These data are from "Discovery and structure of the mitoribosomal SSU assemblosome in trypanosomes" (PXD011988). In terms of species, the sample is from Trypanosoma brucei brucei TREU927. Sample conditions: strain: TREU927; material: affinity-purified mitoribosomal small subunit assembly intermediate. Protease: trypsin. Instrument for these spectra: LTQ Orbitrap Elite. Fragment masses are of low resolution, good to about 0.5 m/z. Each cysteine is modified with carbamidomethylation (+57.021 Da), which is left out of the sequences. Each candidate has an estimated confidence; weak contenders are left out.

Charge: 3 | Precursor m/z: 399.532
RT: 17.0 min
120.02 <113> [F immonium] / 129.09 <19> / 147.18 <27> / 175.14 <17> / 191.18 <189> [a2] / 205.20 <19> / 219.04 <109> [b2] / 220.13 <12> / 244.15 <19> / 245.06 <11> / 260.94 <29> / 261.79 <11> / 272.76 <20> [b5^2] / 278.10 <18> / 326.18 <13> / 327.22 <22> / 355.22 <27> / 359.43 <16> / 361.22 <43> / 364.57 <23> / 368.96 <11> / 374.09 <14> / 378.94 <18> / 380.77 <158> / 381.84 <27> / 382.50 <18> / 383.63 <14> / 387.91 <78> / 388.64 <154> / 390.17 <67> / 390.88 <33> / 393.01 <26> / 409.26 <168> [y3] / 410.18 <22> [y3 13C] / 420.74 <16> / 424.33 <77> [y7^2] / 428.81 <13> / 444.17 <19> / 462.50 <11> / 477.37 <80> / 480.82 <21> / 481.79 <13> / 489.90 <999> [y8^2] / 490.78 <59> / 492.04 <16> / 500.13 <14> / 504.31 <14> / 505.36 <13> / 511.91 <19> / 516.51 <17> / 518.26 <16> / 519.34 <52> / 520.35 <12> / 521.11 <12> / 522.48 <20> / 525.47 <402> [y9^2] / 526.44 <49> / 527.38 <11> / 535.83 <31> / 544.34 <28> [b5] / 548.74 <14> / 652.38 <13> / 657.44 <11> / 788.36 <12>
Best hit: FAMGHMLPHR
Confidence in the match: 99%
Modified residues: none; Calculated monoisotopic mass: 1195.5743 Da; Organism: Trypanosoma brucei; Measured neutral mass: 1195.574 Da; Order taken from the database: G4-H5, M6-L7, P8-R10